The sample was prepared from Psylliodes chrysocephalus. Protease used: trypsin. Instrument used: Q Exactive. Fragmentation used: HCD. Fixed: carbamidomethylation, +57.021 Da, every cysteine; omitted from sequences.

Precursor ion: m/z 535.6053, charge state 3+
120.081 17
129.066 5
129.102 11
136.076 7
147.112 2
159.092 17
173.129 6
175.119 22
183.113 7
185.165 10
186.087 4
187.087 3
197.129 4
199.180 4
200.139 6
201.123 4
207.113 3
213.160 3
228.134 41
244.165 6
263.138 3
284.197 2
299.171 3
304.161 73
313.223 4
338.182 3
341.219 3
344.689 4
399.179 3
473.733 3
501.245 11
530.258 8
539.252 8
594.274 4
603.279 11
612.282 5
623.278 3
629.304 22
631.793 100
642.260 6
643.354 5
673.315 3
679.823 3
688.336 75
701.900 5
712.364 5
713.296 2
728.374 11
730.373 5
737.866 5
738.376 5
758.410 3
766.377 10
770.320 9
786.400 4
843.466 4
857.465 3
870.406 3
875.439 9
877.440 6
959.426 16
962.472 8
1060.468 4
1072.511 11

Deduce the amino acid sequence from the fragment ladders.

Precursor m/z 535.6053 at 3+ works out to 1603.794 Da neutral mass.

Reading from the C-terminal end, the y series starts at water plus a proton (19.018):
y1 175.119: +156.101 = R
y2 338.182: +163.063 = Y
y3 501.245: +163.063 = Y
y4 629.304: +128.059 = Q
y5 728.374: +99.070 = V
y6 875.439: +147.065 = F
y7 962.472: +87.033 = S
Between the last y ion and the whole peptide (MH+): 642.33 = an unread stretch

Take a proton (1.007) as the start and read the b series from the N-terminus:
b? 530.258: +529.251 = an unread stretch
b? 730.373: +200.115 = a gap that may be L/I + S, or T + V (this step gives no order)
b? 877.440: +147.067 = F

From b 530.258, y 962.472 and the neutral mass: 113.08 = L/I

These steps get as far as {529.251}LSFVQYYR, leaving the gaps open. L stands for leucine or isoleucine, which have the same mass.

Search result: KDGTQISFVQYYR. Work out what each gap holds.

- KDGTQ: calculated 529.250, observed 529.251
Peptide mass: 1603.799 Da (calculated).

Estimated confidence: 0.99
Matched peaks:
175.119	y1
338.182	y2
501.245	y3
629.304	y4
728.374	y5
875.439	y6
962.472	y7
530.258	b5
730.373	b7
877.440	b8
612.282	y4-NH3
712.364	b7-H2O
120.081	imm(F)
136.076	imm(Y)